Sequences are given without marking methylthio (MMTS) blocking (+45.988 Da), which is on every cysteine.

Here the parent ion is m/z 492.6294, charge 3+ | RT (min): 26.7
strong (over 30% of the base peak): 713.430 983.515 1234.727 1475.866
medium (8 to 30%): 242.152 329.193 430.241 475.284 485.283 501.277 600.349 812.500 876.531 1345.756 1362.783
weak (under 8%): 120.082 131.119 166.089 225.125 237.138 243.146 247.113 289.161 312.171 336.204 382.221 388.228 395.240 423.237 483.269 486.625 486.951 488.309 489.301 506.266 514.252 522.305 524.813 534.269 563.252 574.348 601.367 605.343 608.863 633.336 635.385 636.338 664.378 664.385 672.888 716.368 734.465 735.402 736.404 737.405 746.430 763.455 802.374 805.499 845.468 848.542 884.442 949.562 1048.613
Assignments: 225.125 (b2-NH3), 237.138 (int. VH), 242.152 (b2), 312.171 (y3-NH3), 336.204 (int. VVH), 382.221 (b7(2+)), 423.237 (int. SVVH), 430.241 (y4), 475.284 (y9(2+)), 483.269 (y5-H2O), 486.625 (prec-H2O(3+)), 486.951 (prec-NH3(3+)), 488.309 (b9(2+)), 501.277 (y5), 524.813 (y10(2+)), 574.348 (b11(2+)), 600.349 (y6), 608.863 (y12-H2O(2+)), 664.378 (b6), 672.888 (y13-H2O(2+)), 713.430 (y7), 746.430 (b7-NH3), 763.455 (b7), 812.500 (y8), 848.542 (a8), 876.531 (b8), 949.562 (y9), 1048.613 (y10), 1234.727 (y12), 1345.756 (y13-NH3), 1362.783 (y13), 1475.866 (prec)
Match: LQSVVHVLVATPGR
Reliability: 99%
Modified residues: none; Error: +3.0 ppm; From protein: Probable eukaryotic initiation factor 4A (Tb10.70.3290, Q38BK1); Species: Trypanosoma brucei

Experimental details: Origin (species): Trypanosoma brucei. The sample: genotype: PIH1D1 RNAi knockdown. Enzyme used for proteolysis: trypsin. Recorded on TripleTOF 5600.